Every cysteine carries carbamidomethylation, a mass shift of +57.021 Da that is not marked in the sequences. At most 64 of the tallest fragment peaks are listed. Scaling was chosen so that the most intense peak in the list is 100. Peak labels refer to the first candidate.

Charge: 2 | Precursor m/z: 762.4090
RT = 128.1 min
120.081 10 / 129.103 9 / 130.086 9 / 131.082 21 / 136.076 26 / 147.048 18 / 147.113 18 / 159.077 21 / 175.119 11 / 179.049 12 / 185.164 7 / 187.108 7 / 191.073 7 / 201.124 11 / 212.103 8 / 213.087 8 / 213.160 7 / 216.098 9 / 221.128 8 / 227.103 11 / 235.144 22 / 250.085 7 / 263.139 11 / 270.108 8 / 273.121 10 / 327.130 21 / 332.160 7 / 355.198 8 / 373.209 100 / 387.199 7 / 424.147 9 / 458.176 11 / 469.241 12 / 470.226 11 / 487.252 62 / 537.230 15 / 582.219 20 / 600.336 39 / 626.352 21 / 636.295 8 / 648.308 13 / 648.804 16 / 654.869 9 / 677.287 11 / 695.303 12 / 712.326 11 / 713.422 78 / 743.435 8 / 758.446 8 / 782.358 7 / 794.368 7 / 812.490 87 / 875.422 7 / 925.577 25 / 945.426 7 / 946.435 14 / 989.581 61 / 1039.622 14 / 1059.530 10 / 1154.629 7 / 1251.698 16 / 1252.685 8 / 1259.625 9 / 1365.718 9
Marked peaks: y3 at 373.209, y7 at 812.490, y6 at 713.422, y4 at 487.252, y5 at 600.336, y8 at 925.577, b2 at 159.077, y11^2 at 626.352, internal PDN at 327.130, a2 at 131.082, b7-NH3 at 582.219, y1 at 147.113, y11 at 1251.698, y9 at 1039.622, b8-NH3 at 695.303, y4-H2O at 469.241, b8 at 712.326, y4-NH3 at 470.226, internal PE at 227.103, b4 at 273.121, y1-H2O at 129.103, b3 at 216.098, y1-NH3 at 130.086, y12^2 at 654.869, internal GPD at 270.108, y3-H2O at 355.198, internal PD at 213.087, internal NP at 212.103, internal LV at 213.160, b9-NH3 at 794.368, internal LV-CO at 185.164
Possible peptides:
- SAGGPDNLVLLNPEK - very high
PTMs: none; Chemical formula: C66H110N18O23; Precursor mass error: +2.8 ppm; Intensity explained: 63%; Protein's organism: Homo sapiens; Order not fixed by the main ion series: S1-A2, P5-D6, P13-E14

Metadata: Sample organism: Homo sapiens. Conditions of this sample: material: colorectal tissue, microdissected cells (FFPE); clinical group: adenoma. The data were collected using HCD fragmentation.